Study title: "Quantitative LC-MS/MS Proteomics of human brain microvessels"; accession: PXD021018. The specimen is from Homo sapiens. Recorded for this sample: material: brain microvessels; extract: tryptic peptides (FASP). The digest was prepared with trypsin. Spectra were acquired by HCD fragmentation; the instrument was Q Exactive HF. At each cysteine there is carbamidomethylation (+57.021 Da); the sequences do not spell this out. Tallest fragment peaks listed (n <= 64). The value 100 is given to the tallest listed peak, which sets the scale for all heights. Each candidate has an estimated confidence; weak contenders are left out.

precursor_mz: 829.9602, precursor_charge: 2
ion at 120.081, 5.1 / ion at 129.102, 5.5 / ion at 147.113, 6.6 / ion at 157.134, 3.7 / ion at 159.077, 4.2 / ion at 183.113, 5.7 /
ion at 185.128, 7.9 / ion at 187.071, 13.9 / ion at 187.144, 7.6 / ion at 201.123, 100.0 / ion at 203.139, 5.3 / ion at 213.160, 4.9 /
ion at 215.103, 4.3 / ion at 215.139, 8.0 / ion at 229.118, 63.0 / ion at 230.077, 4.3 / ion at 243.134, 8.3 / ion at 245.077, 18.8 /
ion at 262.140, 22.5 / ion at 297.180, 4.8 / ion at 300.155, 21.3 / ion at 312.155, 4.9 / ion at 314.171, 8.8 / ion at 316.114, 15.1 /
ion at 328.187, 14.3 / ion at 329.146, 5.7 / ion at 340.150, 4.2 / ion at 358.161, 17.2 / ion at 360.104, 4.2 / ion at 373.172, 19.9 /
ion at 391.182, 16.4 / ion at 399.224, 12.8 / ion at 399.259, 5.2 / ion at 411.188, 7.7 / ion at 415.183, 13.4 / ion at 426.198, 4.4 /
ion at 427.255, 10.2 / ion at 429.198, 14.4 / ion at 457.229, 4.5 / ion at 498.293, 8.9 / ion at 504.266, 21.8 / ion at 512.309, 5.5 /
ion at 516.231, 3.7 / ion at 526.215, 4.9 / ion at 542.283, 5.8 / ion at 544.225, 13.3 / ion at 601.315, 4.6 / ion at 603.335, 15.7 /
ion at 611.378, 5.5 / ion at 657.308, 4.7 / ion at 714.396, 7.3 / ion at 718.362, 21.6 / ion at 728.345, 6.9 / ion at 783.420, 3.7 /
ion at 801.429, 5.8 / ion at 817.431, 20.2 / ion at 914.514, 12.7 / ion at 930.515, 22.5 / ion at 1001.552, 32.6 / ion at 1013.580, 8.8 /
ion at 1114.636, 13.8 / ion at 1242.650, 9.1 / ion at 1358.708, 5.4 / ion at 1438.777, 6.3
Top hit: MRDVVLSIVNDLTIA
Chance of being right: 90%
PTMs: none | Molecular formula: C72H127N19O23S | Monoisotopic mass: 1657.9073 Da | Matched intensity: 11% | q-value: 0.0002 | Source protein: Collagen alpha-3(VI) chain (COL6A3, P12111) | Location: 2421-2435 | Organism: Homo sapiens | Neutral mass: 1657.906 Da | Cleavage: one end was not made by the enzyme
Peaks accounted for:
* 203.139 = y2
* 601.315 = b5
* 714.396 = b6
* 801.429 = b7
* 914.514 = b8
* 1013.580 = b9
* 1242.650 = b11
* 185.128 = y2-H2O
* 399.259 = y4-H2O
* 783.420 = b7-H2O
* 498.293 = b9-H2O++
* 1438.777 = b13-H2O